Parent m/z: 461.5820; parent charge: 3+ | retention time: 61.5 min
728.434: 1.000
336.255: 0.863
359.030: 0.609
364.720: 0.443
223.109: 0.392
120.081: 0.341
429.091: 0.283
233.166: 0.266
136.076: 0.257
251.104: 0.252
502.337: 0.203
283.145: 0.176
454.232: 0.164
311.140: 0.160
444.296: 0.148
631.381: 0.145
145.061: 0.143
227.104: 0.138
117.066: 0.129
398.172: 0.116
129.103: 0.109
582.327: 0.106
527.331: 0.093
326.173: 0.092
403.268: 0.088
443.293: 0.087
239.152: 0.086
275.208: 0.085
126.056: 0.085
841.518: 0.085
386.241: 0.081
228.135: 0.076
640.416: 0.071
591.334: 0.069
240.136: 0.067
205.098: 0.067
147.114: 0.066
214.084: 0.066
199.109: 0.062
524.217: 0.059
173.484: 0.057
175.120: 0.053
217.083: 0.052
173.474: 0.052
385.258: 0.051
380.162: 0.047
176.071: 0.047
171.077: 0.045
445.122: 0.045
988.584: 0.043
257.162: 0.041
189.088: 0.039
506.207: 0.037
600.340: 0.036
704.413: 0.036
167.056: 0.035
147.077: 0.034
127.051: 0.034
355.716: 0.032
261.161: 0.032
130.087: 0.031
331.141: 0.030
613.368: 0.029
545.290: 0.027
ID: GSSYFIPEVQKK
Match probability: 99%
Modifications: none
Molecular formula: C64H99N15O19
Theoretical neutral mass: 1381.7242 Da
Bond coverage: 9 of 11
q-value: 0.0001
Species: Nitratidesulfovibrio vulgaris
Residues the ladder does not order: G1-S2, S3-Y4
Fragment matches:
ion	m/z
y6	728.434
y6++	364.720
Imm-F	120.081
Imm-Y	136.076
y4	502.337
int PEVQ	454.232
y5	631.381
b2	145.061
a2	117.066
int SYF	398.172
y1-H2O	129.103
int PEVQK	582.327
int PEV	326.173
y3	403.268
y2	275.208
y7	841.518
y3-NH3	386.241
y1	147.114
b3-H2O	214.084
b5-H2O	524.217
y3-H2O	385.258
int SYF-H2O	380.162
y8	988.584
b2-H2O	127.051
y6-H2O++	355.716
y1-NH3	130.087
y5-H2O	613.368

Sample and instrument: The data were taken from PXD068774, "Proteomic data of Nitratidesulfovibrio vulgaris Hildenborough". The sample analysed here came from Nitratidesulfovibrio vulgaris str. Hildenborough. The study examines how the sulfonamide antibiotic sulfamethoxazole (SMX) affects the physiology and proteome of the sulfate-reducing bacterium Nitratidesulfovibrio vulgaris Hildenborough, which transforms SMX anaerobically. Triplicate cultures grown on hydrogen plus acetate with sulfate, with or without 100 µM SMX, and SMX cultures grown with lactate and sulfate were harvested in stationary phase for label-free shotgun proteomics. Recorded for this sample: strain: Hildenborough DSM 644; material: whole cell pellet; treatment: no sulfamethoxazole; dose: 0 µM; medium: hydrogen, acetate, sulfate; time: day 31, late stationary phase; extract: tryptic digest of crude extract. For digestion, trypsin was used. Setup: Orbitrap Fusion, HCD.